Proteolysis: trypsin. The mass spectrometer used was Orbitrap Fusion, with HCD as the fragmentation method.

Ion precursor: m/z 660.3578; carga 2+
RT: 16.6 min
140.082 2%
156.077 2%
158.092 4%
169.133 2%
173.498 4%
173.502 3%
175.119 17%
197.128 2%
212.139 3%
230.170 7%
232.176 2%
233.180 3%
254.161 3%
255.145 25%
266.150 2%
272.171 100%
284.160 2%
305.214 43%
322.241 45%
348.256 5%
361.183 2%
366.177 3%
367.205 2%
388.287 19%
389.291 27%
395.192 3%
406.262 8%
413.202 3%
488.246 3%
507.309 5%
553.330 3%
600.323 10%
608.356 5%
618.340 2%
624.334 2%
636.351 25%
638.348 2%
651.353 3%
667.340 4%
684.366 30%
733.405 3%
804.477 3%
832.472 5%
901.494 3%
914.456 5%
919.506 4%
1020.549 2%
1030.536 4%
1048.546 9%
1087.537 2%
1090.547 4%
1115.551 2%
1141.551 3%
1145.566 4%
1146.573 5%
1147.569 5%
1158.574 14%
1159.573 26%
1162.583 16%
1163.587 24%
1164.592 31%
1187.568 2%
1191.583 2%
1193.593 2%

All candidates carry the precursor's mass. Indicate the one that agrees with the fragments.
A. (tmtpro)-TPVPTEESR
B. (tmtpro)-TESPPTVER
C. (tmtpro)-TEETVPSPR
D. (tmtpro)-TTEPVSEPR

D.

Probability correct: 0.99
Fragment matches: y2+ at 272.171 | cleaved tag at 305.214 | y6+ at 684.366 | y2-NH3+ at 255.145 | b3+ at 636.351 | y1+ at 175.119 | b7+ at 1048.546 | b1+ at 406.262 | b5+ at 832.472 | a3+ at 608.356 | b2+ at 507.309 | y8+ at 914.456 | b7-H2O+ at 1030.536 | y1-NH3+ at 158.092 | y6-NH3+ at 667.340 | b6+ at 919.506 | y4+ at 488.246 | int(EPVS) at 413.202 | y2-H2O+ at 254.161 | b6-H2O+ at 901.494 | a5+ at 804.477 | b4+ at 733.405 | prec-H2O++ at 651.353 | int(PVS-H2O) at 266.150 | a7+ at 1020.549 | int(PV) at 197.128 | int(PV-CO) at 169.133 | int(PVS) at 284.160 | b3-H2O+ at 618.340